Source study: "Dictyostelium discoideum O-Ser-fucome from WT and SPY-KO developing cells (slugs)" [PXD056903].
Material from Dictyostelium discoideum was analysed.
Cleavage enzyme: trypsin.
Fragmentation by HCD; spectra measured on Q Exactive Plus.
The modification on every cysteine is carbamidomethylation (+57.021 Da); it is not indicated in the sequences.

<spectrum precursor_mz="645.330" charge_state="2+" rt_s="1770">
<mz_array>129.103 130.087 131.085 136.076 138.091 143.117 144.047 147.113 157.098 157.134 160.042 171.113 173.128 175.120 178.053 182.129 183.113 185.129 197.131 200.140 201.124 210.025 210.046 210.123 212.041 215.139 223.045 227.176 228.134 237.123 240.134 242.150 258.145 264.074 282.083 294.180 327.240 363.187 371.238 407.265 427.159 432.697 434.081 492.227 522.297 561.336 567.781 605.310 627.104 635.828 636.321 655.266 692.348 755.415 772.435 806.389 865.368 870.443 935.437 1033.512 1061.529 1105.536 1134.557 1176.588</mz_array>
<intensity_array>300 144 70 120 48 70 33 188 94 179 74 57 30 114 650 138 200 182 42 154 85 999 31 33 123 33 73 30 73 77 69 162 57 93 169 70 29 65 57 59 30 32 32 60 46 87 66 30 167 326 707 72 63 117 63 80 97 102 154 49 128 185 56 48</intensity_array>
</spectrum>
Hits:
* LAGLENSLESEK, near certain, 99%
Elemental formula: C54H92N14O22; Matched intensity: 32%; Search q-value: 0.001; Protein: Cortexillin-1 (ctxA, Q54HG2); Position in protein: 248-259; Neutral mass: 1288.645 Da; Order not fixed by the main ion series: S10-E11
Peaks accounted for: prec-H2O++ (636.321), y1-H2O (129.103), y1 (147.113), y10 (1105.536), b2 (185.129), a2 (157.134), b3 (242.150), y8 (935.437), y1-NH3 (130.087), y7 (806.389), y3 (363.187), y6 (692.348), y4 (492.227), y2-H2O (258.145), y11 (1176.588), y5 (605.310)